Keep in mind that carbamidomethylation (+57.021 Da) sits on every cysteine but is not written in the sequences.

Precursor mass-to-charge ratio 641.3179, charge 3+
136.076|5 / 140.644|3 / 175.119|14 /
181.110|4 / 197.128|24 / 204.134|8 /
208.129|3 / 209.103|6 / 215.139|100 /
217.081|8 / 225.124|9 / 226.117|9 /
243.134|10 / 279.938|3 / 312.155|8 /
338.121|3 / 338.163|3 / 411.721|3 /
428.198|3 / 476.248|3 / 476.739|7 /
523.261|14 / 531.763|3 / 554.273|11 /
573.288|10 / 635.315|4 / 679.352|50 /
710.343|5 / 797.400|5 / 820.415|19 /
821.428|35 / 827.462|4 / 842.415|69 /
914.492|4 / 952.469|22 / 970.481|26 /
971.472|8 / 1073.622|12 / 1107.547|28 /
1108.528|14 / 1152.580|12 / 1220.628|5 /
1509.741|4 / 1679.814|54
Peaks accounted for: 215.139 -> a2; 842.415 -> y7; 1679.814 -> y14; 679.352 -> y6; 1107.547 -> y9; 970.481 -> y8; 952.469 -> b8; 523.261 -> y4; 175.119 -> y1; 554.273 -> y9^2+; 243.134 -> b2; 225.124 -> b2-18; 217.081 -> internal SE; 312.155 -> b3-18; 476.739 -> b8^2+; 136.076 -> immonium Y; 797.400 -> b7-18; 1220.628 -> y10; 635.315 -> prec-18^3+; 531.763 -> b9-18^2+
Interpretation: ELSEDKIHQYGVNSFR [very strong]
Mods: none
Formula: C84H128N24O28
Theoretical neutral mass: 1920.9330 Da
Share of listed intensity explained: 69%
Source protein: ABC transporter-related RNase L inhibitor (NVIE_017610, A0A060HHF1)
Protein positions: 82-97
Species: Nitrososphaera viennensis

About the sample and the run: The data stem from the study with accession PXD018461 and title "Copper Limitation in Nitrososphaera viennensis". The sample material stems from Nitrososphaera viennensis EN76. Conditions of this sample: strain: EN76; material: cells; treatment: copper limitation (TETA chelator); time: 13 days; extract: TRIzol protein extract. enzyme=trypsin. The measurements were made on Q Exactive Plus. Where isotope peaks gave a fragment's charge, it was converted to its singly charged m/z.